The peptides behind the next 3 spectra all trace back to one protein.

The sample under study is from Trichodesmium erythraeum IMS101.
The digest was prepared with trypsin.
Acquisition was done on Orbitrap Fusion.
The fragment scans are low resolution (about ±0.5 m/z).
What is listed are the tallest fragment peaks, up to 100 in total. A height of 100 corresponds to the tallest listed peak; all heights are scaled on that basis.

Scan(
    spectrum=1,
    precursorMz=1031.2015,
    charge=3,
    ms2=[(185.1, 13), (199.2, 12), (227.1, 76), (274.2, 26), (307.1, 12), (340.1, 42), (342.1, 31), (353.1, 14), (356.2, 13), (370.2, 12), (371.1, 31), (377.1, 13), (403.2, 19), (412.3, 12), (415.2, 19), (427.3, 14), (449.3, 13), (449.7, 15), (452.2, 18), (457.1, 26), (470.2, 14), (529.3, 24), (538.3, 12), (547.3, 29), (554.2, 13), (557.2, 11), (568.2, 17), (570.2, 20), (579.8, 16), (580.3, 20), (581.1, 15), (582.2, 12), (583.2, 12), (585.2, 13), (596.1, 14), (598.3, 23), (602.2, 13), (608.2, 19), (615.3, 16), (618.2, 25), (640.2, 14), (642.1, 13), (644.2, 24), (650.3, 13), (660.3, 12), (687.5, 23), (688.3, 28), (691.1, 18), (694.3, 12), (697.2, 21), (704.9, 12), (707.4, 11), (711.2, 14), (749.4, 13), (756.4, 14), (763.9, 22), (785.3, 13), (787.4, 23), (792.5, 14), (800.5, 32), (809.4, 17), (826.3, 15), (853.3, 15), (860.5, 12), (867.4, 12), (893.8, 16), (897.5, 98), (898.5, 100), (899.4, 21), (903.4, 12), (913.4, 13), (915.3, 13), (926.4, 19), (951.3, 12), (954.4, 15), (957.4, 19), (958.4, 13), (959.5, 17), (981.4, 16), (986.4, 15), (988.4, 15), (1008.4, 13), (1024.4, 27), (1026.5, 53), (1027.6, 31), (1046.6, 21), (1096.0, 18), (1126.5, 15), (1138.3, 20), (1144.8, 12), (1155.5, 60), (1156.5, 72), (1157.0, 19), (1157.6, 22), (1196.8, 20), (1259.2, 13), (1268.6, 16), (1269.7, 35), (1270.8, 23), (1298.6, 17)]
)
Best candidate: LLDDIQGAMEGLLDPELIEEPLGQVEVR
Match confidence: confident, 99%
Fragment annotation:
897.5	y8
227.1	b2
1155.5	y10
1026.5	y9
800.5	y7
342.1	b3
1027.6	y9 M+1
274.2	y2
457.1	b4
570.2	b5
957.4	b9
403.2	y3
809.4	b8-NH3
1268.6	y11
958.4	b9 M+1
199.2	a2

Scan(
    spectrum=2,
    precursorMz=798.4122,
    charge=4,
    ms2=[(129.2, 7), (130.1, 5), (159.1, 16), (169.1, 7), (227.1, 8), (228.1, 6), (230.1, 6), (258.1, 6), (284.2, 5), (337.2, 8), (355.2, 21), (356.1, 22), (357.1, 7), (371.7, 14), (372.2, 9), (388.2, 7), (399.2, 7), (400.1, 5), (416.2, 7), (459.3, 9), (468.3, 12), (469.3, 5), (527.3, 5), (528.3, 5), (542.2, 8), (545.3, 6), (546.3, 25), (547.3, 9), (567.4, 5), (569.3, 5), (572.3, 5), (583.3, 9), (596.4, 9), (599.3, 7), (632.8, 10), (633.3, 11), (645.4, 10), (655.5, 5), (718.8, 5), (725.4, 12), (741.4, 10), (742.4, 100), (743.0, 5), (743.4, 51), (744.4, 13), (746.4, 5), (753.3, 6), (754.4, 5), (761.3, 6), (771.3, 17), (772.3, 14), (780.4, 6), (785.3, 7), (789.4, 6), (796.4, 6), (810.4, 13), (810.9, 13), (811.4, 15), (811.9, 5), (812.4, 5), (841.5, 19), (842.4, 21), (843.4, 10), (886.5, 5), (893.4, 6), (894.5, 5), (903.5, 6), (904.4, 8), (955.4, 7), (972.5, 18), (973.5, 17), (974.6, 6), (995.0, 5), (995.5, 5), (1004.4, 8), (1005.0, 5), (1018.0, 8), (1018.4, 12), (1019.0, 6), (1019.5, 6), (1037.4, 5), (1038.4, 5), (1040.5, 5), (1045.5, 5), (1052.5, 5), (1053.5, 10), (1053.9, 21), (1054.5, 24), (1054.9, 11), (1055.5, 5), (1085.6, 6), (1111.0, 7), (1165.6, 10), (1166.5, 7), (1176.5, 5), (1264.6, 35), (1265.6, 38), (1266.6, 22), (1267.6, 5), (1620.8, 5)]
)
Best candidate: VKQELMEHGLVPEEWGGDAIMVPVSAIQK
Match confidence: confident, 99%
Fragment annotation:
742.4	y7
1265.6	b23-NH3++
1264.6	b11
546.3	y5
356.1	b3
1053.9	b19++
842.4	y16-NH3++ or y16-H2O++
841.5	y8
972.5	y9
159.1	imm. W
371.7	y7++
810.9	b14++
725.4	y7-NH3
1018.4	b18++
468.3	b4-NH3
633.3	b11++
645.4	y6
1165.6	b10
547.3	y5 M+1
459.3	y4
583.3	b10++
357.1	b3 M+1
388.2	y3
903.5	b15++
258.1	y2-NH3
1085.6	y10
528.3	y5-H2O
995.5	b8
1052.5	b9

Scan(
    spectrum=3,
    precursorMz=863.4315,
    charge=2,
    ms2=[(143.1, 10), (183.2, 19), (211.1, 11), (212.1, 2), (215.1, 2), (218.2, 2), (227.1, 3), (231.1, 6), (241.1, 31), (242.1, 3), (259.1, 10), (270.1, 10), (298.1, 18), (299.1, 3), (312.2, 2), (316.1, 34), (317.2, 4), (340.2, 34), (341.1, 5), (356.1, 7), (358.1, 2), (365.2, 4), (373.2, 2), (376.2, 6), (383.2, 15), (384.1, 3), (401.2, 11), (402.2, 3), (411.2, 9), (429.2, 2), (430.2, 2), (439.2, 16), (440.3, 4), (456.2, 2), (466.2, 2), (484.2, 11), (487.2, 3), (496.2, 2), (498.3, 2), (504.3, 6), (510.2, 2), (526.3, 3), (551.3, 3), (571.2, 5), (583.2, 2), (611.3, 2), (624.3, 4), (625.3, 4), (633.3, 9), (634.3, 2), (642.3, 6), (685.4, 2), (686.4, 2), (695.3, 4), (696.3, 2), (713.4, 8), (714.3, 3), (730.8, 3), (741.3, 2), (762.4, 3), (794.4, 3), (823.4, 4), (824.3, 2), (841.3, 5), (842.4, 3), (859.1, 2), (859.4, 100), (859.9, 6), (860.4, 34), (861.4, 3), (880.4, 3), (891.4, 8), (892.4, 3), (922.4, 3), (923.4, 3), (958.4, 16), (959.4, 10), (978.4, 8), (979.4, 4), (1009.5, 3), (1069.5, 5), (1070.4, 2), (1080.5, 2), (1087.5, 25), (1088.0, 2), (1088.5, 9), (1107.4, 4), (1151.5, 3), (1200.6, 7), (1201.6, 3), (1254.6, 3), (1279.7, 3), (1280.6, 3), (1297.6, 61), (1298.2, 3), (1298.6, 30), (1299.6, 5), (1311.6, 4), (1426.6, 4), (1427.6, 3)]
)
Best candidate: EEGIPIEVPEEQSAAK
Match confidence: confident, 99%
Fragment annotation:
859.4	y8
1297.6	y12
316.1	b3
241.1	b2-H2O
1087.5	y10
298.1	b3-H2O
958.4	y9
401.2	a4
259.1	b2
959.4	y9 M+1
411.2	b4-H2O
633.3	y6
1200.6	y11
504.3	y5
376.2	y4
231.1	a2
1069.5	y10-H2O
841.3	y8-H2O
1279.7	y12-H2O
487.2	y5-NH3
762.4	y7
1201.6	y11 M+1
526.3	b5
498.3	a5
429.2	b4
634.3	y6 M+1
611.3	a6
218.2	y2

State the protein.
Translation initiation factor IF-2 (infB, Q10XM3).

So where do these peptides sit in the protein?
EEGIPIEVPEEQSAAK (525-540), VKQELMEHGLVPEEWGGDAIMVPVSAIQK (681-709), LLDDIQGAMEGLLDPELIEEPLGQVEVR (943-970).

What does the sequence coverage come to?
They account for 73 of the protein's 1059 residues (7%).